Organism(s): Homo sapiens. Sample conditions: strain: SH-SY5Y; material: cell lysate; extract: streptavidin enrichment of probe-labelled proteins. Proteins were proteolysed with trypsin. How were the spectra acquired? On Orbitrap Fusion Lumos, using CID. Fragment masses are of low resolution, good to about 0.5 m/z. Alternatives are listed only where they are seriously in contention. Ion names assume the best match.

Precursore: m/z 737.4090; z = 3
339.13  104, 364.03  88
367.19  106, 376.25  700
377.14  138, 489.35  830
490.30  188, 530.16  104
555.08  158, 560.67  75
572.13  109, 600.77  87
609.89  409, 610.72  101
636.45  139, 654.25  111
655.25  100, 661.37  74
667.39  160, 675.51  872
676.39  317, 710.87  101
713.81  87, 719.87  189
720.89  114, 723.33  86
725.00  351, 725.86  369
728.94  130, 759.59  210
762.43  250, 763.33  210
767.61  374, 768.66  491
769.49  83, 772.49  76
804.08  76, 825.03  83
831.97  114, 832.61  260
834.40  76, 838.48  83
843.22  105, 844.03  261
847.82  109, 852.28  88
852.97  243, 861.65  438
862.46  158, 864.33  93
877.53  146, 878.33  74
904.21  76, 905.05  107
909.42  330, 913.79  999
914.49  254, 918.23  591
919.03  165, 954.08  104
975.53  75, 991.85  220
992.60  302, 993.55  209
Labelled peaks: [(376.25, "y1"), (489.35, "y2"), (675.51, "y3"), (762.43, "y4"), (877.53, "y5"), (992.60, "y6"), (767.61, "y9 2+"), (831.97, "y10 2+"), (913.79, "y11 2+"), (991.85, "y13 2+"), (661.37, "y13 3+"), (609.89, "b9 2+"), (667.39, "b10 2+"), (725.00, "b11 2+"), (768.66, "b12 2+"), (861.65, "b13 2+"), (918.23, "b14 2+"), (975.53, "y6-NH3"), (367.19, "b4-H2O"), (377.14, "y1 13C"), (490.30, "y2 13C"), (676.39, "y3 13C"), (878.33, "y5 13C"), (993.55, "y6 13C")]
Best hit: EVGVYEALK(+229.16)DDSWLK(+229.16) (very high, 99%)
Mods: a TMT 6/10/11-plex tag on K9 and a TMT 6/10/11-plex tag on K15 | Chemical formula: C96[13C]8H162N20[15N]2O30 | Theoretical neutral mass: 2209.2036 Da | Error: +0.7 ppm | Matched intensity: 61% | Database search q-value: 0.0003 | Protein: Malate dehydrogenase, cytoplasmic (MDH1, P40925) | Taxon: Homo sapiens | Measured neutral mass: 2209.205 Da | Stretches of unproven order: E1-V2, G3-V4, A7-K9